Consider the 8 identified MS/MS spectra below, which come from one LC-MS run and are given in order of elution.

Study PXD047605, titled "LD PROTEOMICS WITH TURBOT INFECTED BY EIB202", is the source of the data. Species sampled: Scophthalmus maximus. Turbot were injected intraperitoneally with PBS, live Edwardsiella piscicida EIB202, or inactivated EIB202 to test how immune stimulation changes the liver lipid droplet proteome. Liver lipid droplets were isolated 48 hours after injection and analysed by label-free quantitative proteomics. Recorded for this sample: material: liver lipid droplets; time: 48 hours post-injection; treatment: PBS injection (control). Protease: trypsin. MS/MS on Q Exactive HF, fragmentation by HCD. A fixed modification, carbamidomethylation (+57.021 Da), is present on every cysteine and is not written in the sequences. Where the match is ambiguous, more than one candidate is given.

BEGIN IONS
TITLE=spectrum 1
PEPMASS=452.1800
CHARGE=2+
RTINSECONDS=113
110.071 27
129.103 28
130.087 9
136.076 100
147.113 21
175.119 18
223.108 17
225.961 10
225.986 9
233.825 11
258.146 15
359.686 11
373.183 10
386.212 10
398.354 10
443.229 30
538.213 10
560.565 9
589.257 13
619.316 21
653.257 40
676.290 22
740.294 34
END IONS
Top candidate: YSSEM(ox)DR
Estimated confidence: strong
Also possible: none in contention
Formula: C35H54N10O16S; Measured neutral mass: 902.345 Da
Ions assigned: 136.076 Imm-Y; 175.119 y1; 223.108 a2; 373.183 y3-64; 589.257 y5-64; 653.257 y5; 676.290 y6-64; 740.294 y6

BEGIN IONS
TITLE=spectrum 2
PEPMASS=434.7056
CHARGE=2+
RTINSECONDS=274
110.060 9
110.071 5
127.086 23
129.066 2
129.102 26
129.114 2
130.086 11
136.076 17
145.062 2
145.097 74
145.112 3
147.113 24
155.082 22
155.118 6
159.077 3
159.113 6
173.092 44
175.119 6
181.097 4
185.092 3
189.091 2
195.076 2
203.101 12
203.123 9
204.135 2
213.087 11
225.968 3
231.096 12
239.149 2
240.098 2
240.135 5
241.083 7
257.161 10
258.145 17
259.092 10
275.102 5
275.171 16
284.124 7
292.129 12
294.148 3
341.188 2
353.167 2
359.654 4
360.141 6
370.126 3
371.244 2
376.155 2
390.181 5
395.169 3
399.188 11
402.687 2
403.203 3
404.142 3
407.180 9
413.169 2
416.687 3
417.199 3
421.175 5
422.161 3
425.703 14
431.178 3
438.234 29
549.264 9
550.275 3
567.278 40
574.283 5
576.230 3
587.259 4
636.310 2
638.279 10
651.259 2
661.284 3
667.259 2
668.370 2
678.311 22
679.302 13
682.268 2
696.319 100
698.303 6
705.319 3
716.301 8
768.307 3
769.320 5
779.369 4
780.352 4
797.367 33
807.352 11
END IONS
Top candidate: ATEEYQK
Estimated confidence: very strong
Also possible: none in contention
Formula: C37H57N9O15; Measured neutral mass: 867.397 Da
Ions assigned: 129.102 y1-18; 130.086 y1-17; 136.076 Imm-Y; 145.097 a2; 147.113 y1; 155.082 b2-18; 173.092 b2; 203.101 TE-28 internal; 213.087 TE-18 internal; 231.096 TE internal; 241.083 EE-18 internal; 257.161 y2-18; 258.145 y2-17; 259.092 EE internal; 275.171 y2; 284.124 b3-18; 292.129 YQ internal; 360.141 TEE internal; 390.181 y6-18^2; 399.188 y6^2; 413.169 b4-18; 425.703 prec-18^2; 431.178 b4; 438.234 y3; 549.264 y4-18; 567.278 y4; 576.230 b5-18; 678.311 y5-18; 696.319 y5; 797.367 y6

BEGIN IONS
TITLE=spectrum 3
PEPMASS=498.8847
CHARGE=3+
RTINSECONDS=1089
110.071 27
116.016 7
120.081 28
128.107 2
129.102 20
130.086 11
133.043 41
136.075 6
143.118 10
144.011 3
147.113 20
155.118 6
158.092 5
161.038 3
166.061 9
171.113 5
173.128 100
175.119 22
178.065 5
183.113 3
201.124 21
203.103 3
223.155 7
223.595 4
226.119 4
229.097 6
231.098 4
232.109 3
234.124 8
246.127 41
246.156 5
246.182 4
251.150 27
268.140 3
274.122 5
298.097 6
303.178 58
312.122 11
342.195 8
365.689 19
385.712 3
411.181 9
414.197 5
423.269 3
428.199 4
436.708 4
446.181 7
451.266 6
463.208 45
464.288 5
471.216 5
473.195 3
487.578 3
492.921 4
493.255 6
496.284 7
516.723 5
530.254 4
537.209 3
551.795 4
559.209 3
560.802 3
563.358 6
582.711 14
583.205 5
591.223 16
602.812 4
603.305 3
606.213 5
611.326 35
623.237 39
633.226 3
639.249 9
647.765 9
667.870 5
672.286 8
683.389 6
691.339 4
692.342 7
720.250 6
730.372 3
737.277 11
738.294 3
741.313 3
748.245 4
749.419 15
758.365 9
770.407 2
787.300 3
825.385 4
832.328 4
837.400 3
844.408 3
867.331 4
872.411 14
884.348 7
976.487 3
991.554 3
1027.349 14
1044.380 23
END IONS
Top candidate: SLLHCFNCCGAR
Estimated confidence: very strong
Also possible: none in contention
Formula: C60H95N21O18S3; Measured neutral mass: 1493.632 Da
Ions assigned: 110.071 Imm-H; 120.081 Imm-F; 133.043 Imm-C(cam); 158.092 y1-17; 173.128 a2; 175.119 y1; 183.113 b2-18; 201.124 b2; 223.155 LH-28 internal; 223.595 y4-17^2; 232.109 y4^2; 246.156 y2; 251.150 LH internal; 298.097 HC internal; 303.178 y3; 312.122 y5^2; 411.181 LHC internal; 423.269 a4; 428.199 b7-17^2; 436.708 b7^2; 446.181 y4-17; 451.266 b4; 463.208 y4; 516.723 b8^2; 559.209 HCFN internal; 582.711 y9-17^2; 591.223 y9^2; 606.213 y5-17; 623.237 y5; 639.249 y10-17^2; 647.765 y10^2; 720.250 y6-17; 730.372 a6; 737.277 y6; 758.365 b6; 844.408 a7; 867.331 y7-17; 872.411 b7; 884.348 y7; 1027.349 y8-17; 1044.380 y8
Another precursor seems to contribute: CLTENKGEVAFVK/3 at m/z 498.92, with 147.113 y1; 246.182 y2; 274.122 b2; 464.288 y4; 563.358 y5; 749.419 y7; 991.554 y9

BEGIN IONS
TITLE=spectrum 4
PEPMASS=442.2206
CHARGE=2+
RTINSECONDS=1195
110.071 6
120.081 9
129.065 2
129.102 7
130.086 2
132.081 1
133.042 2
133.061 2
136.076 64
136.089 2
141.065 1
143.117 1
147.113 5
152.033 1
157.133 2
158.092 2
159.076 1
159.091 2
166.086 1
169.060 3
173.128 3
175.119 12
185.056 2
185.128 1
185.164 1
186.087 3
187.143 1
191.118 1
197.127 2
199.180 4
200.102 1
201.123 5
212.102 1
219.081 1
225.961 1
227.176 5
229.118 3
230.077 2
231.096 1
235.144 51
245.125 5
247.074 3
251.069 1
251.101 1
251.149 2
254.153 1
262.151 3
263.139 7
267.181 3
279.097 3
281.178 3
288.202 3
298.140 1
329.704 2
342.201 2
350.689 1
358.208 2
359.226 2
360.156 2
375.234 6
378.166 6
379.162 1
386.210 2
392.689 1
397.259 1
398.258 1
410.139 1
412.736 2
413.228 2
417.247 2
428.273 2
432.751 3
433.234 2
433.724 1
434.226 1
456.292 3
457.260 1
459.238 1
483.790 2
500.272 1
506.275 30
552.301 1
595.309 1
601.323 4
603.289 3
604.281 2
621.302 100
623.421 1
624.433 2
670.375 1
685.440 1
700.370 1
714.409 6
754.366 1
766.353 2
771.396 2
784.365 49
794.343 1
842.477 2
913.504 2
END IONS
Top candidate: VYDMLSR
Estimated confidence: very strong
Also possible: none in contention
Formula: C38H62N10O12S; Measured neutral mass: 882.427 Da
Ions assigned: 136.076 Imm-Y; 158.092 y1-17; 173.128 LS-28 internal; 175.119 y1; 201.123 LS internal; 219.081 DM-28 internal; 235.144 a2; 245.125 b2-18; 247.074 DM internal; 251.101 YD-28 internal; 262.151 y2; 263.139 b2; 279.097 YD internal; 358.208 y3-17; 360.156 b3-18; 375.234 y3; 378.166 b3; 392.689 y6^2; 410.139 YDM internal; 506.275 y4; 603.289 y5-18; 604.281 b5-18; 621.302 y5; 766.353 y6-18; 784.365 y6

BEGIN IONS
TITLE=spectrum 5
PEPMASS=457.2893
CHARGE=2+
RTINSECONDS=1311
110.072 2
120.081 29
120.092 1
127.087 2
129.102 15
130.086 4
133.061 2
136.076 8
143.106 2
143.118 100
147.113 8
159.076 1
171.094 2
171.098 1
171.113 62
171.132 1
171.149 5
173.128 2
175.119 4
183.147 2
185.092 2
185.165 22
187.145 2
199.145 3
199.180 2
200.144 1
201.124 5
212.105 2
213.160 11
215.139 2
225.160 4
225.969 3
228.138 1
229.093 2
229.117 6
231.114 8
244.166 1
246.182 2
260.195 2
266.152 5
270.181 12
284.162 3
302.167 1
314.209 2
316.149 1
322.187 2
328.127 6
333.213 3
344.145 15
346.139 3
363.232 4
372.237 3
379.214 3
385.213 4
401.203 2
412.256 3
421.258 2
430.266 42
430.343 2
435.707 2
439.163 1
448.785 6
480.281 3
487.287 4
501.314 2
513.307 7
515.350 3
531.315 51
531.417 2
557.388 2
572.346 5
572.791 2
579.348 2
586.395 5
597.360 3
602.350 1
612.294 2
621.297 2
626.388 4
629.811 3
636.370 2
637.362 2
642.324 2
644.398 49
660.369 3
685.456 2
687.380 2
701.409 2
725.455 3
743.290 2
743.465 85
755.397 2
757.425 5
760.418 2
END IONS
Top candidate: AVVITPSVK
Estimated confidence: very strong
Also possible: none in contention
Formula: C42H76N10O12; Measured neutral mass: 912.564 Da
Ions assigned: 129.102 y1-18; 130.086 y1-17; 143.118 a2; 147.113 y1; 171.113 b2; 171.149 VV-28 internal; 185.092 PS internal; 185.165 VI-28 internal; 187.145 IT-28 internal; 199.145 VV internal; 213.160 VI internal; 215.139 IT internal; 246.182 y2; 266.152 PSV-18 internal; 270.181 b3; 284.162 PSV internal; 314.209 VIT internal; 333.213 y3; 363.232 y7-18^2; 372.237 y7^2; 412.256 y4-18; 430.266 y4; 513.307 y5-18; 531.315 y5; 626.388 y6-18; 644.398 y6; 725.455 y7-18; 743.465 y7

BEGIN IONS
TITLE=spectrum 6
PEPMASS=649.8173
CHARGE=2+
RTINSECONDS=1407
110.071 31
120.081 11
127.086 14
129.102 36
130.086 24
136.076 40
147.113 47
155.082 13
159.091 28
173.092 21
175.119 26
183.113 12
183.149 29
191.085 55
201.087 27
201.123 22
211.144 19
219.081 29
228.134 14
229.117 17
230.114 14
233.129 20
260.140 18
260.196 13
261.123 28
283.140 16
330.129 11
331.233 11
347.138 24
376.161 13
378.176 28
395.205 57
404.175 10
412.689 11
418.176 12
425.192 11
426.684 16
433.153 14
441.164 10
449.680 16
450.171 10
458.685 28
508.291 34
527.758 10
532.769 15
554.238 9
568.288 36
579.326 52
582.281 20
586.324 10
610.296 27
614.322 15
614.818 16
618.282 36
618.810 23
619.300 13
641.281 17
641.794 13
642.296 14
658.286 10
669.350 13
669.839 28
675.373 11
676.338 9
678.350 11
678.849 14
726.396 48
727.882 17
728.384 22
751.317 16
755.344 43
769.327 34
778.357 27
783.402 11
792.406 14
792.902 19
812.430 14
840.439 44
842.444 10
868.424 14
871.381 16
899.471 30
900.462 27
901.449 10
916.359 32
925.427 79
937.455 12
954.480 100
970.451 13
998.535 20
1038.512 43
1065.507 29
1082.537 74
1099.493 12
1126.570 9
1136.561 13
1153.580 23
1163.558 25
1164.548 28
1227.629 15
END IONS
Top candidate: YPIFEGQETSK
Estimated confidence: very strong
Also possible: none in contention
Formula: C59H87N13O20; Measured neutral mass: 1297.620 Da
Ions assigned: 120.081 Imm-F; 129.102 y1-18; 130.086 y1-17; 136.076 Imm-Y; 147.113 y1; 233.129 a2; 261.123 b2; 568.288 y10^2; 778.357 y7; 925.427 y8; 1038.512 y9
Another precursor seems to contribute: M(ox)AQNNFALGYR/2 at m/z 650.81, with 175.119 y1; 219.081 b2; 347.138 b3; 395.205 y3; 508.291 y4; 579.326 y5; 726.396 y6; 840.439 y7; 954.480 y8; 1082.537 y9; 1153.580 y10

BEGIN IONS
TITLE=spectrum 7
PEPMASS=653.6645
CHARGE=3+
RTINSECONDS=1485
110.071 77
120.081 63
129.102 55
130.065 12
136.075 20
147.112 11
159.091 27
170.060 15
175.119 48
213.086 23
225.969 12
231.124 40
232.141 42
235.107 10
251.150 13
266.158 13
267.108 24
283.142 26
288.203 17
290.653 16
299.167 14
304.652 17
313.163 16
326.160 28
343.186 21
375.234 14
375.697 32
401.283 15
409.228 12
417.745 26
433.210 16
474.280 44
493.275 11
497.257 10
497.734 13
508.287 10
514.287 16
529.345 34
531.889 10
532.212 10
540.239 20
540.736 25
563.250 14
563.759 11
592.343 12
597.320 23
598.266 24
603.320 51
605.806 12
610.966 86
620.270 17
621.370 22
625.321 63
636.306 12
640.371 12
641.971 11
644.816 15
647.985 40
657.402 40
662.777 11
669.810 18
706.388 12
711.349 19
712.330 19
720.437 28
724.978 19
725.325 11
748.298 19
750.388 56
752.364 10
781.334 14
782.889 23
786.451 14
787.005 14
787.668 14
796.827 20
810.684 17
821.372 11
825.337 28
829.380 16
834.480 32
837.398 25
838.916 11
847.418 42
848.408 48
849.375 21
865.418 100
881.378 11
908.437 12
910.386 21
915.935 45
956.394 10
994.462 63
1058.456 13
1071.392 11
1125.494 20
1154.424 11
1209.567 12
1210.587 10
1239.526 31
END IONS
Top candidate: KHELLVNMEDFEGNKR
Estimated confidence: very strong
Also possible: none in contention
Formula: C84H135N25O27S; Measured neutral mass: 1957.972 Da
Ions assigned: 110.071 Imm-H; 120.081 Imm-F; 175.119 y1; 266.158 b2; 267.108 HE internal; 375.697 y6^2; 409.228 b7-17^2; 417.745 b7^2; 433.210 y7^2; 474.280 y4; 493.275 HELL internal; 497.734 y8^2; 508.287 b4; 563.250 y9^2; 603.320 y5; 610.966 y15^3; 620.270 y10^2; 621.370 b5; 647.985 prec-17^3; 669.810 y11^2; 720.437 b6; 750.388 y6; 782.889 y13^2; 834.480 b7; 838.916 y14-17^2; 847.418 y14^2; 865.418 y7; 915.935 y15^2; 994.462 y8; 1125.494 y9; 1239.526 y10

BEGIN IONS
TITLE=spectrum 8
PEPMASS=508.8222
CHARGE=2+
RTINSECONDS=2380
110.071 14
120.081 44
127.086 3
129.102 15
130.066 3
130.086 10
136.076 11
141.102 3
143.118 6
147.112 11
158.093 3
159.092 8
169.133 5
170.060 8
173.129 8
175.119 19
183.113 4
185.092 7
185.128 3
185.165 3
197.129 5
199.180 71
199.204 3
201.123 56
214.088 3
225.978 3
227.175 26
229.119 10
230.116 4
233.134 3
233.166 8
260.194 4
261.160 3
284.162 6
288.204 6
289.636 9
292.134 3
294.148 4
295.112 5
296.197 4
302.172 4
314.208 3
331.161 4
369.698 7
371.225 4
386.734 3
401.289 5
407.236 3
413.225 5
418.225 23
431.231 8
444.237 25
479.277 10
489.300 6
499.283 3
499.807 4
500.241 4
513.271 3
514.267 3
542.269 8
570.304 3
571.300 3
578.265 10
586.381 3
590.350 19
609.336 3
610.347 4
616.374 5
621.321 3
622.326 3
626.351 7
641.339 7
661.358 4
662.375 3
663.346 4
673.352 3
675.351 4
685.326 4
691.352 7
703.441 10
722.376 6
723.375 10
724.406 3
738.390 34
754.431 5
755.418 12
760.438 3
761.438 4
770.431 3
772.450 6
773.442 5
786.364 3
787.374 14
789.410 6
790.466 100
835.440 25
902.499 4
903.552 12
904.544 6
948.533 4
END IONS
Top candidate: LLSLTTQLK
Estimated confidence: very strong
Also possible: none in contention
Formula: C46H85N11O14; Measured neutral mass: 1015.630 Da
Ions assigned: 129.102 y1-18; 130.086 y1-17; 147.112 y1; 199.180 a2; 227.175 b2; 260.194 y2; 284.162 SLT-18 internal; 296.197 b3-18; 302.172 SLT internal; 314.208 b3; 331.161 TTQ internal; 371.225 y3-17; 386.734 y7-18^2; 489.300 y4; 590.350 y5; 703.441 y6; 772.450 y7-18; 773.442 y7-17; 790.466 y7; 903.552 y8